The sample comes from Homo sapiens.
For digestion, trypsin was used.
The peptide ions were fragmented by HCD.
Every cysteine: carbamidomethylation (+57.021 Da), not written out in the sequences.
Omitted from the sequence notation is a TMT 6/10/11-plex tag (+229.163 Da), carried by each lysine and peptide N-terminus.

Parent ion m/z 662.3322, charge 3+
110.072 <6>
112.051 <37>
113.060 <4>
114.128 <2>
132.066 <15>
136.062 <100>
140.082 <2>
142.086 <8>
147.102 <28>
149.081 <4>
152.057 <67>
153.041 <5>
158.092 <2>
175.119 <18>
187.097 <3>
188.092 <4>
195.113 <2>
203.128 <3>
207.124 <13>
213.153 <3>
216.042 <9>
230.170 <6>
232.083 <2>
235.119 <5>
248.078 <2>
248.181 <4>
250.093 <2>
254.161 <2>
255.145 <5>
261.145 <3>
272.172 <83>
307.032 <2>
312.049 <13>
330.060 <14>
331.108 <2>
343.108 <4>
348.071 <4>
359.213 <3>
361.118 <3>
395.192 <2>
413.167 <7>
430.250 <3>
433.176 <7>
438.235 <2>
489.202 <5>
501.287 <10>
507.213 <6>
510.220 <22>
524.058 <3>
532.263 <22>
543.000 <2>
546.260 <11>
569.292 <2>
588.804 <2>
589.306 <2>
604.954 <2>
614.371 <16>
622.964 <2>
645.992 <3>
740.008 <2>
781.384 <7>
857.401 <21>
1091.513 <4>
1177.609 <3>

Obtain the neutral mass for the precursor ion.
Neutral mass = 3 × (m/z − 1.00728) = 1983.975 Da.

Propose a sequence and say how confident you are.
EAALY(ph)PHLPPEADPR (99%)

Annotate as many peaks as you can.
110.072,H immonium
158.092,y1-17
175.119,y1
216.042,Y(ph) immonium
230.170,cleaved tag
254.161,y2-18
255.145,y2-17
272.172,y2
359.213,b1
395.192,internal PPEA
413.167,internal PEAD
430.250,b2
501.287,b3
510.220,internal PPEAD
546.260,b7^2+
614.371,b4
781.384,y7
857.401,b5
1091.513,b7